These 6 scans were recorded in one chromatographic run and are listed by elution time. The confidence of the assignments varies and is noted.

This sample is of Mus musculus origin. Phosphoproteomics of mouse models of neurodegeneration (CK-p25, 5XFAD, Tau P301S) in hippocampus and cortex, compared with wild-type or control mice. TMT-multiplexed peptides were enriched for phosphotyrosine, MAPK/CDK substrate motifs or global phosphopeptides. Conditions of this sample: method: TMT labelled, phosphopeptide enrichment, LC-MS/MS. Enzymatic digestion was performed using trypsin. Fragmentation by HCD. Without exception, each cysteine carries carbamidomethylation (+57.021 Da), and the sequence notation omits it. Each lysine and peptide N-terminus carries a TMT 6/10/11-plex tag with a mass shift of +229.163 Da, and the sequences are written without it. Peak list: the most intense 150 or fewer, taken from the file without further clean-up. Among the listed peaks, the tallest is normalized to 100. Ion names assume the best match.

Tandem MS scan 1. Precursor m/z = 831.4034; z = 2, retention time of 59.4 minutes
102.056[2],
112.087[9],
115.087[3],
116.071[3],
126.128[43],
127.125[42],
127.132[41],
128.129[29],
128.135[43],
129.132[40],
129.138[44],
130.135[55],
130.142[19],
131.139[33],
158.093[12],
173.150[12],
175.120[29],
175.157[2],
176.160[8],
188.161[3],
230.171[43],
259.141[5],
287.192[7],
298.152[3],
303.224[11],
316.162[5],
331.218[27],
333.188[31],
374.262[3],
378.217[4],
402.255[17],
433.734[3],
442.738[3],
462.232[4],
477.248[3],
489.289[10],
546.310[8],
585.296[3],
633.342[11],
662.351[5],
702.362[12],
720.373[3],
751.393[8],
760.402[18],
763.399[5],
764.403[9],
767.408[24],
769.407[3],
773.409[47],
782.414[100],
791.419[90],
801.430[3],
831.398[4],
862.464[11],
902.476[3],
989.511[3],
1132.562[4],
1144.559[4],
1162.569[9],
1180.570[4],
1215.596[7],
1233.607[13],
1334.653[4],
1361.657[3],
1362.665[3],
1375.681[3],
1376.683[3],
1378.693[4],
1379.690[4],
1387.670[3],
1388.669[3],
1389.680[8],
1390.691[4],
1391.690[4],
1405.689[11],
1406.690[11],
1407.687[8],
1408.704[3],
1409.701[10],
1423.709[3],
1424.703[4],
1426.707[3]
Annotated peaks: precursor-H3PO4²⁺ 782.414, reporter 130.135, reporter 129.138, tag ion 230.171, reporter 126.128, reporter 128.135, reporter 127.125, reporter 127.132, reporter 129.132, reporter 131.139, y3 333.188, y1 175.120, reporter 128.129, b1 331.218, reporter 130.142, b2 402.255, y13-H3PO4 1233.607, b6-H3PO4 702.362, y1-NH3 158.093, y8 862.464, a1 303.224, b5 633.342, b3 489.289, imm. R-NH3 112.087, y12-H3PO4 1162.569, b4 546.310, y7 763.399, y2-NH3 259.141, y6 662.351, y3-NH3 316.162, precursor²⁺ 831.398, y4 462.232, b7-H3PO4 801.430, b8-H3PO4 902.476, b9-H3PO4 989.511, a2 374.262, imm. E 102.056
ID: TASGSS[Phospho]VTSLEGTR
Conf.: strong
Formula: C61[13C]4H114N18[15N]O29P
Source protein: Protein NDRG1 (Ndrg1, Q62433)
Observed mass: 1660.792 Da

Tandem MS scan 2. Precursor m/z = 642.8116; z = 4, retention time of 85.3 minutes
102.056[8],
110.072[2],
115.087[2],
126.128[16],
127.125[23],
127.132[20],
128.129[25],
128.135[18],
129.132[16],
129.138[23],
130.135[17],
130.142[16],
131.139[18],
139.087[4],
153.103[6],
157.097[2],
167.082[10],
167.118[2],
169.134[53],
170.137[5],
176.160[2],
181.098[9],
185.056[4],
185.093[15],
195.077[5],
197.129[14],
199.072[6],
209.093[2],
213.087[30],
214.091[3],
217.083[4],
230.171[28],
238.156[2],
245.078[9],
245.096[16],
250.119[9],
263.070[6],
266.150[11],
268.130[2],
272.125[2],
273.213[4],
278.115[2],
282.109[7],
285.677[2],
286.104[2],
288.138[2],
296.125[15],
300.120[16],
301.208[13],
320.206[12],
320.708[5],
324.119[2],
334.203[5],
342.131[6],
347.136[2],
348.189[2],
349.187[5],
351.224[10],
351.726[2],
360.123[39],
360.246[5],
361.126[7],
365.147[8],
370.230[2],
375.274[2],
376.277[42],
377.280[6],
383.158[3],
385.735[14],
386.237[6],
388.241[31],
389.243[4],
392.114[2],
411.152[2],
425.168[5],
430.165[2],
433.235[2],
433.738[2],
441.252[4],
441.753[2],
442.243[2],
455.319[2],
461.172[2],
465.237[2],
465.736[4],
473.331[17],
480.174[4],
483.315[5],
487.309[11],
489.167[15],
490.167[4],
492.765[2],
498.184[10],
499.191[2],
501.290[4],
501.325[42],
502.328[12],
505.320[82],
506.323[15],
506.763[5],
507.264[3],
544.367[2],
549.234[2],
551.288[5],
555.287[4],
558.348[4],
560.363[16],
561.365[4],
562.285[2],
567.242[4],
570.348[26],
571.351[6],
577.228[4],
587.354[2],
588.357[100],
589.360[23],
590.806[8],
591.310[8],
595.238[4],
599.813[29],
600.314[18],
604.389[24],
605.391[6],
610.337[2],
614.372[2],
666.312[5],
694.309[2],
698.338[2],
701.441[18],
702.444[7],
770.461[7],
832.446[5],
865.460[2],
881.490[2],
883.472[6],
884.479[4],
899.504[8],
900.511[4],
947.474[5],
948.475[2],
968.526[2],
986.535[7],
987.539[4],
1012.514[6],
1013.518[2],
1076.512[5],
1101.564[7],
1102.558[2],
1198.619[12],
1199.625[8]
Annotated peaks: b4 588.357, y2 505.320, internal-PV-CO 169.134, b3 501.325, y1 376.277, internal-PM[Oxidation]D 360.123, b2 388.241, internal-PD 213.087, y9-H3PO4²⁺ 599.813, tag ion 230.171, b4-H2O 570.348, reporter 128.129, y3 604.389, b4 M+1 589.360, reporter 127.125, reporter 129.138, reporter 127.132, reporter 131.139, y9-H3PO4²⁺ M+1 600.314, reporter 128.135, y4 701.441, a3 473.331, reporter 130.135, internal-PM[Oxidation] 245.096, internal-PDS 300.120, a4 560.363, reporter 126.128, reporter 129.132, reporter 130.142, y2 M+1 506.323, internal-PM[Oxidation]DE 489.167, internal-SP 185.093, internal-PV 197.129, y5-H3PO4²⁺ 385.735, b1 301.208, y9-H3PO4 1198.619, b3 M+1 502.328, y2-H2O 487.309, internal-SP-H2O 167.082, y4²⁺ 351.224, internal-DE 245.078, y9-H3PO4 M+1 1199.625, imm. E 102.056, y6-H3PO4 899.504, internal-PDS-H2O 282.109, y8-H3PO4 1101.564, internal-PM[Oxidation]D M+1 361.126, y4 M+1 702.444, y7-H3PO4 986.535, y5-H3PO4 770.461, internal-M[Oxidation]D 263.070, b4-H2O M+1 571.351, b7-CH4SO 883.472, internal-DEP 342.131, b8-CH4SO 1012.514, y1 M+1 377.280, internal-SE-H2O 199.072, y3 M+1 605.391, y5-H3PO4²⁺ M+1 386.237, internal-PV-CO M+1 170.137, b3-H2O 483.315, y8-H3PO4²⁺ 551.288, a2 360.246, b6 832.446, b7 947.474, b8 1076.512, internal-SE 217.083, internal-PM[Oxidation]DE M+1 490.167, y7-H3PO4 M+1 987.539, b2 M+1 389.243, a1 273.213, a4 M+1 561.365, y6-H3PO4 M+1 900.511, b7-CH4SO M+1 884.479, internal-PD M+1 214.091, b2-H2O 370.230, internal-SP-CO 157.097, y10²⁺ 698.338, internal-M[Oxidation]DE 392.114, y8-H3PO4 M+1 1102.558, y4²⁺ M+1 351.726, b8-CH4SO M+1 1013.518, b7 M+1 948.475, internal-DEP-H2O 324.119
ID: ASLSPM[Oxidation]DEPVPDSES[Phospho]PVEK
Conf.: very strong
Formula: C101[13C]8H177N22[15N]2O42PS
Source protein: Microtubule-associated protein 1B (Map1b, P14873)
Observed mass: 2567.217 Da

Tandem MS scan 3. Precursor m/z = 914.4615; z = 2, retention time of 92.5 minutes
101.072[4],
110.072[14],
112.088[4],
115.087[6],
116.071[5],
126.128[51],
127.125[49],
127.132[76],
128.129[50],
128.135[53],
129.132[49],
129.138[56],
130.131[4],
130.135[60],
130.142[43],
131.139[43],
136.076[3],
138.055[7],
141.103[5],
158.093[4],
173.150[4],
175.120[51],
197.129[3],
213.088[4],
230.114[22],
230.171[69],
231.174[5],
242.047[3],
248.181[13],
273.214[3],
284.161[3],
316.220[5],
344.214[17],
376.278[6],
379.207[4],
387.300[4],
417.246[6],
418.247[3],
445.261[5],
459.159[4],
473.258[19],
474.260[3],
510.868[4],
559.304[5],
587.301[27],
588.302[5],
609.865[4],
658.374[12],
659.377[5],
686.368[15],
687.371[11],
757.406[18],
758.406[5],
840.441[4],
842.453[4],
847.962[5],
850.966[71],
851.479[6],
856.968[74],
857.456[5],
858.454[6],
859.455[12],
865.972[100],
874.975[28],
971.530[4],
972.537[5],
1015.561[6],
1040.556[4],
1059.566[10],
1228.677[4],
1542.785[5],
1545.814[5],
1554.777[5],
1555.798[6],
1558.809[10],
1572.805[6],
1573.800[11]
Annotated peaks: reporter 127.132, tag ion 230.171, reporter 130.135, reporter 129.138, reporter 128.135, reporter 126.128, y1 175.120, reporter 128.129, reporter 127.125, reporter 129.132, reporter 131.139, reporter 130.142, b3 587.301, b2 473.258, b5 757.406, b1 344.214, b4 686.368, a4 658.374, b4 M+1 687.371, b6 858.454, y3 417.246, b5 M+1 758.406, a1 316.220, a3 559.304, b3 M+1 588.302, a4 M+1 659.377, a2 445.261, tag ion M+1 231.174, b7 M+1 972.537, reporter 130.131, b6-H2O 840.441, b8-H3PO4 1040.556, imm. R-NH3 112.088, b7 971.530, y1-NH3 158.093, b2 M+1 474.260, y3 M+1 418.247
ID: NENVATLS[Phospho]VSSLER
Conf.: weak
Alternatives: NENVATLSVSS[Phospho]LER (very weak); NENVATLSVS[Phospho]SLER (very weak)
Source protein: Adhesion G protein-coupled receptor B1 (Adgrb1, Q3UHD1)
Observed mass: 1826.908 Da

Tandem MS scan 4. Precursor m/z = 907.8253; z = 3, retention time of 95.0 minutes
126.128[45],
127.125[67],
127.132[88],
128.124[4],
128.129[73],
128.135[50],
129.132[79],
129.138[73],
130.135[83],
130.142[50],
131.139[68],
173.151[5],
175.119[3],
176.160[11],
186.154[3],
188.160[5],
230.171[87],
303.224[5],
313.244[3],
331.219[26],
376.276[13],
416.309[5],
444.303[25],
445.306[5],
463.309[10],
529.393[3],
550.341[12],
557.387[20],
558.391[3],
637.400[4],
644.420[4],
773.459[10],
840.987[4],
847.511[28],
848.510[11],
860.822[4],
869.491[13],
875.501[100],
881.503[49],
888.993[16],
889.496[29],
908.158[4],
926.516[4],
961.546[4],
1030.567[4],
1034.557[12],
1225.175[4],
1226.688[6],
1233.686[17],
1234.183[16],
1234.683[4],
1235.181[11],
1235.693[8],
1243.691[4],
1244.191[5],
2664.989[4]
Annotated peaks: y13-H3PO4²⁺ 875.501, reporter 127.132, tag ion 230.171, reporter 130.135, reporter 129.132, reporter 128.129, reporter 129.138, reporter 131.139, reporter 127.125, reporter 128.135, reporter 130.142, reporter 126.128, b13-H3PO4²⁺ M+1 889.496, y6 847.511, b1 331.219, b2 444.303, b3 557.387, b13-H3PO4²⁺ 888.993, y1 376.276, y3 550.341, y6 M+1 848.510, b5 773.459, y2 463.309, b2 M+1 445.306, a1 303.224, a2 416.309, reporter 128.124, y8-H3PO4²⁺ 637.400, b4 644.420, b8-H2O 1030.567, b7 961.546, b3 M+1 558.391, a3 529.393
ID: TLLSETSSQSSKS[Phospho]PSLSSK
Conf.: strong
Formula: C104[13C]12H201N25[15N]3O43P
Source protein: Ubiquitin carboxyl-terminal hydrolase 24 (Usp24, B1AY13)
Observed mass: 2720.454 Da

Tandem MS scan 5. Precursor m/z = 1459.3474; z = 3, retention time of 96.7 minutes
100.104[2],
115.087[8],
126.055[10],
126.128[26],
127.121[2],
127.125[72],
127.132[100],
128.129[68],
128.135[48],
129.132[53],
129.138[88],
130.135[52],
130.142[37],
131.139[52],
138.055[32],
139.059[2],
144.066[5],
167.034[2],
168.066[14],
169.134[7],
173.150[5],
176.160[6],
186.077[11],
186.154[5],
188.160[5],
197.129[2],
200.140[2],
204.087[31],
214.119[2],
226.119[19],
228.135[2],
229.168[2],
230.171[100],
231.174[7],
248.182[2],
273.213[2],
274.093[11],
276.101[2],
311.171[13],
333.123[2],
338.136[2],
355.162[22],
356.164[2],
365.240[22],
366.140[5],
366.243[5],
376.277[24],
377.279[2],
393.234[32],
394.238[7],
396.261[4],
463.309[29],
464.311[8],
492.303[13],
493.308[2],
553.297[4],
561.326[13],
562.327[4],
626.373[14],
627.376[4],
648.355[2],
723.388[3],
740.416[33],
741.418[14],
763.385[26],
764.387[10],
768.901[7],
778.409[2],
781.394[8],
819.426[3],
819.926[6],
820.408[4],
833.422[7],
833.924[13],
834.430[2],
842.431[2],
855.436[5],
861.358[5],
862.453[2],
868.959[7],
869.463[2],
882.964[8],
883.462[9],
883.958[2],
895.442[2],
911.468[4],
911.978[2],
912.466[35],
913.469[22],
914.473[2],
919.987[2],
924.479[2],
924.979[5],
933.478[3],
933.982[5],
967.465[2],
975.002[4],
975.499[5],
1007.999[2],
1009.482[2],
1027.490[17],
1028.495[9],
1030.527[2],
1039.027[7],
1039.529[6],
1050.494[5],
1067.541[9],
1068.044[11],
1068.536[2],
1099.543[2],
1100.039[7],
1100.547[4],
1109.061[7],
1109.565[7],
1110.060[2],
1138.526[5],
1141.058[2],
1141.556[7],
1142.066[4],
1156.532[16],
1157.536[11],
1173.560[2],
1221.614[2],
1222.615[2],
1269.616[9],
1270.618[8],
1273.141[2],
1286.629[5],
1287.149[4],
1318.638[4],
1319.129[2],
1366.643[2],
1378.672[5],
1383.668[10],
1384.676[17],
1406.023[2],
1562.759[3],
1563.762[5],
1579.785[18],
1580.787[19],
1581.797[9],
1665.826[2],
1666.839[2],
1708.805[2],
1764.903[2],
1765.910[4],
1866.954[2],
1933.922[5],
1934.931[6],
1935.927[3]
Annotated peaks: reporter 127.132, tag ion 230.171, reporter 129.138, reporter 127.125, reporter 128.129, reporter 129.132, reporter 130.135, reporter 131.139, reporter 128.135, reporter 130.142, y6 912.466, y4 740.416, b1 393.234, y2 463.309, reporter 126.128, b5-H3PO4 763.385, y1 376.277, internal-PQE 355.162, a1 365.240, y6 M+1 913.469, y12 M+1 1580.787, internal-PQ 226.119, y12 1579.785, y7 1027.490, y8 1156.532, y3 626.373, y4 M+1 741.418, b11-H3PO4²⁺ M+1 833.924, internal-PVN 311.171, b3-H3PO4 561.326, b2 492.303, y8 M+1 1157.536, y10 1383.668, b5-H3PO4 M+1 764.387, y12 M+2 1581.797, b12-H3PO4²⁺ M+1 883.462, y7 M+1 1028.495, y9 1269.616, b12-H3PO4²⁺ 882.964, y2 M+1 464.311, y12-H2O²⁺ 781.394, y9 M+1 1270.618, b11-H3PO4²⁺ 833.422, tag ion M+1 231.174, internal-PV-CO 169.134, b10-H3PO4²⁺ 768.901, b1 M+1 394.238, y15 M+1 1934.931, y8-H2O 1138.526, b5 861.358, y5 855.436, b8-H3PO4 1050.494, b13-H3PO4²⁺ M+1 933.982, y12-NH3 M+1 1563.762, a1 M+1 366.243, y15 1933.922, b6-H3PO4 820.408, b12-H3PO4 M+1 1765.910, y3 M+1 627.376, b3-H3PO4 M+1 562.327, internal-PVNIE 553.297, y4-NH3 723.388, y12-NH3 1562.759, y15 M+2 1935.927, b13-H3PO4²⁺ 933.478, internal-PV 197.129, b11-H3PO4 M+1 1666.839, b4-H3PO4 648.355, internal-PQE M+1 356.164, b11-H3PO4 1665.826, b16-H3PO4²⁺ 1099.543, b2 M+1 493.308, b12-H3PO4 1764.903, y6-NH3 895.442, b12-H3PO4²⁺ M+2 883.958, internal-M[Oxidation]QG 333.123, y1 M+1 377.279, internal-VN 214.119, internal-NI 228.135, b11-H3PO4²⁺ M+2 834.430, internal-NI-CO 200.140, internal-M[Oxidation]Q 276.101, y10-NH3 1366.643, y6 M+2 914.473, reporter 127.121, y7-H2O 1009.482, y15²⁺ 967.465
ID: YVS[Phospho]SDGTEKEEVTM[Oxidation]QGM[Oxidation]PQEPVNIEDGDNYSK
Conf.: strong
Alternatives: YVSS[Phospho]DGTEKEEVTM[Oxidation]QGM[Oxidation]PQEPVNIEDGDNYSK (very weak)
Formula: C173[13C]12H291N41[15N]3O71PS2
Source protein: Ankyrin-2 (Ank2, Q8C8R3)
Observed mass: 4375.020 Da

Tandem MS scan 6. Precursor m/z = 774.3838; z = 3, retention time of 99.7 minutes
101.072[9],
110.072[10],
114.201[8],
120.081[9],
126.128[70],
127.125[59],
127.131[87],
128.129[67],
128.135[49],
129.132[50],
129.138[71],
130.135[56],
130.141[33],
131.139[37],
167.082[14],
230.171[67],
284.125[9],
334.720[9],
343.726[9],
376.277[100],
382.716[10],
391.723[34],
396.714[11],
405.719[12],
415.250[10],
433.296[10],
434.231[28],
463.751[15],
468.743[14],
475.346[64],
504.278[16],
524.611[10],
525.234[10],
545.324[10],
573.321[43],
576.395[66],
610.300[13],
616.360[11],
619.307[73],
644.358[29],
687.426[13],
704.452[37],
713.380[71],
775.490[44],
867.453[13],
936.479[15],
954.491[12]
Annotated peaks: y1 376.277, reporter 127.131, reporter 129.138, b6-H3PO4 713.380, reporter 126.128, reporter 128.129, tag ion 230.171, y3 576.395, y2 475.346, reporter 127.125, reporter 130.135, reporter 129.132, reporter 128.135, b4 573.321, reporter 131.139, y4 704.452, reporter 130.141, b5 644.358, y4-NH3 687.426, b8-H3PO4 867.453, b9-H3PO4 954.491, a5 616.360, b2 415.250, a4 545.324, y4-H2O²⁺ 343.726, imm. Q 101.072
ID: GQGTAS[Phospho]PGSVS[Phospho]DLAQTVK
Conf.: strong
Alternatives: GQGTAS[Phospho]PGS[Phospho]VSDLAQTVK (very weak)
Formula: C86[13C]8H161N23[15N]2O38P2
Source protein: Adenylate cyclase type 9 (Adcy9, P51830)
Observed mass: 2320.130 Da